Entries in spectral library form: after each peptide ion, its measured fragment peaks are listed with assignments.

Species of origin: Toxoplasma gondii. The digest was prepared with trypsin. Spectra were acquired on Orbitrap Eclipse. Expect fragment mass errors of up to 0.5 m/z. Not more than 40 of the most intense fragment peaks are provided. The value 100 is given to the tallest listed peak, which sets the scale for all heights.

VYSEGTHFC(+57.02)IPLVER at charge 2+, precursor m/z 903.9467
136.1	20	imm Y
175.2	37	y1
235.1	23	?
263.1	14	b2
493.2	16	?
586.0	63	y9(2+)
613.5	87	y5
614.4	22	y5+i
636.5	23	y10(2+)
665.1	53	y11(2+)
726.6	20	y6
728.5	21	?
729.6	34	y12(2+)
746.5	18	a7
755.5	14	?
756.5	14	b7-18
764.1	18	y13-18(2+)
773.2	100	y13(2+)
774.3	30	?
846.7	19	?
854.7	40	y14(2+)
872.7	15	?
885.7	21	?
886.6	84	y7
887.7	18	y7+i
894.9	40	precursor-18(2+)
895.6	37	?
921.5	17	b8
1033.7	86	y8
1034.7	40	y8+i
1055.6	17	?
1081.5	26	b9
1126.6	18	?
1170.8	45	y9
1171.8	34	y9+i
1194.7	26	b10
1271.8	15	y10
1328.8	22	y11
1329.8	14	y11+i
1544.9	21	y13
Conf.: 0.99